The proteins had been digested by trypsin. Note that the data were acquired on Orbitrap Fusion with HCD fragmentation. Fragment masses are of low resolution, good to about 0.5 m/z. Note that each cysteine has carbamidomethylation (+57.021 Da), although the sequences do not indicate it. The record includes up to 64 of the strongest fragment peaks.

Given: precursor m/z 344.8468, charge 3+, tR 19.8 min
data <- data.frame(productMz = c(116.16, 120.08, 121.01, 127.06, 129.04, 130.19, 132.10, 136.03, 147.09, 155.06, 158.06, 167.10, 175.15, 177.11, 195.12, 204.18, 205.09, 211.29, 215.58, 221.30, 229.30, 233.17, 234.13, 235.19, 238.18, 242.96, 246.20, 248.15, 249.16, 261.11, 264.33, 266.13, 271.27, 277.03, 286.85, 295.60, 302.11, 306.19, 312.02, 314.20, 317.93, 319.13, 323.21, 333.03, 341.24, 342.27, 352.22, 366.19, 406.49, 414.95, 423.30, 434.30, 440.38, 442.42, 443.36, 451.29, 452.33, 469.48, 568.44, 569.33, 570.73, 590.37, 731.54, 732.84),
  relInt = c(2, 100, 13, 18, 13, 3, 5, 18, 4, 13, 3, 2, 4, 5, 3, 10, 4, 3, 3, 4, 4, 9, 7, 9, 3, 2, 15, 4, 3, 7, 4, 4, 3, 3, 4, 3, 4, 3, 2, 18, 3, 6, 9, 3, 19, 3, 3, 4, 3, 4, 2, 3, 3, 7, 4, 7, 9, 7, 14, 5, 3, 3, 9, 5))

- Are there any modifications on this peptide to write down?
  No, none to report.

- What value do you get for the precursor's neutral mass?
  Take the m/z, subtract 1.00728, multiply what remains by 3, and you get 1031.519 Da.

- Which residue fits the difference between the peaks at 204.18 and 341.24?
  The match is histidine (H): gap 137.06, residue mass 137.06.

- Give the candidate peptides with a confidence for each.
  1. FGPYVQHGK - high

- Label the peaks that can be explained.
  120.08 is imm. F; 136.03 is imm. Y; 204.18 is y2; 233.17 is b4(2+); 235.19 is y4(2+); 323.21 is y3-H2O; 341.24 is y3; 452.33 is y4-NH3; 568.44 is y5; 569.33 is y5 M+1; 731.54 is y6

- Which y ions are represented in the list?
  y2, y3, y4, y5 and y6.